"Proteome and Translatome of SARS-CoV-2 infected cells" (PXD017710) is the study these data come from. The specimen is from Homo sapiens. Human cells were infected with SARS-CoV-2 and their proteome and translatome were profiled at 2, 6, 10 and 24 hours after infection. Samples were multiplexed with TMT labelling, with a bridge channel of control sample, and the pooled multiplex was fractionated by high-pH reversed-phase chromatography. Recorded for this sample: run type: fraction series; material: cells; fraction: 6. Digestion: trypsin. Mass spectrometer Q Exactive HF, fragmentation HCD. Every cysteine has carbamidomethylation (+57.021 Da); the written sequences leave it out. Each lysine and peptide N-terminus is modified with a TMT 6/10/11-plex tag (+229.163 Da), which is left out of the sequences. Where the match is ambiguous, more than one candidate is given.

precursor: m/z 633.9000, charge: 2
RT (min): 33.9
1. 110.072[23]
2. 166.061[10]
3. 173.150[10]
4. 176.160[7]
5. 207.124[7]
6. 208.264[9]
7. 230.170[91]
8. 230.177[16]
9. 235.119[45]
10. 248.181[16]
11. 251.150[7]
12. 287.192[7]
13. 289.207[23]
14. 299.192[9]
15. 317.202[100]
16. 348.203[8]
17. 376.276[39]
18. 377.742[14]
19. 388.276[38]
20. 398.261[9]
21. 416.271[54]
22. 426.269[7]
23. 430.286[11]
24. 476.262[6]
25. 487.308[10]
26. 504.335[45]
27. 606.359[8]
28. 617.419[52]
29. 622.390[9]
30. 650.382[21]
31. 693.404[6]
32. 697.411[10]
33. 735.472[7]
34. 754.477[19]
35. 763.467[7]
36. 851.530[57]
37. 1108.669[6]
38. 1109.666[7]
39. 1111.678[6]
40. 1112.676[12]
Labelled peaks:
mz,ion
376.276,y1
504.335,y2
617.419,y3
754.477,y4
377.742,y4++
851.530,y5
426.269,y5++
317.202,b1
416.271,b2
650.382,b4
763.467,b5
487.308,y2-NH3
398.261,b2-H2O
289.207,a1
388.276,a2
622.390,a4
735.472,a5
207.124,internal-PH-CO
235.119,internal-PH
251.150,internal-HL
348.203,internal-PHL
476.262,internal-PHLQ
110.072,imm H
230.170,intact tag
Suggested sequence: SVPHLQK - 0.99
Chemical formula: C52[13C]8H101N13[15N]2O14
Monoisotopic mass: 1265.7862 Da
Intensity explained: 83%
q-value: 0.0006
Precursor neutral mass: 1265.785 Da
Order not shown by the fragments: none